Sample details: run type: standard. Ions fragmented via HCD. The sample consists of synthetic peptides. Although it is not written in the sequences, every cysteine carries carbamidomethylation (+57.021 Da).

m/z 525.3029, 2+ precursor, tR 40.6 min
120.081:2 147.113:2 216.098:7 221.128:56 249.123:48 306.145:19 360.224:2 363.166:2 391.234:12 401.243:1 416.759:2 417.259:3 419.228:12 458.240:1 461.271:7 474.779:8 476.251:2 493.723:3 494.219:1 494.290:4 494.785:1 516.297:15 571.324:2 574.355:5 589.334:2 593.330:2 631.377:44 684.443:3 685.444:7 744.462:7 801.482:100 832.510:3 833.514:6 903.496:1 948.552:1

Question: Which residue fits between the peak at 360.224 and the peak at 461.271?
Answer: The separation is 101.047, consistent with threonine (T) at residue mass 101.048.

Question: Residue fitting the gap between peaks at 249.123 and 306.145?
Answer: The two peaks differ by 57.022; this matches glycine (G), residue mass 57.021.

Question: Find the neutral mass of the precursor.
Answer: 1048.591 Da, from (m/z − 1.00728) × 2.

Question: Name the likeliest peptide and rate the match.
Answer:
  TFGLGLTNVK - 99%

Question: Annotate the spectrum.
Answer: y1 = 147.11, y3 = 360.22, y4 = 461.27, y5 = 574.36, y6 = 631.38, y7 = 744.46, y8 = 801.48, y8²⁺ = 401.24, y9 = 948.55, y9²⁺ = 474.78, b2 = 249.12, b3 = 306.15, b4 = 419.23, b5 = 476.25, b6 = 589.33, b9 = 903.50, b5-H2O = 458.24, b6-H2O = 571.32, a2 = 221.13, a4 = 391.23, prec-H2O²⁺ = 516.30, internal TN = 216.10, imm(F) = 120.08

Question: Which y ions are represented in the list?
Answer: y1, y3, y4, y5, y6, y7, y8 and y9.

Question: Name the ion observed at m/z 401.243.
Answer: Ion y8²⁺ is the peak at m/z 401.243: the last 8 residues (GLGLTNVK), charge 2+.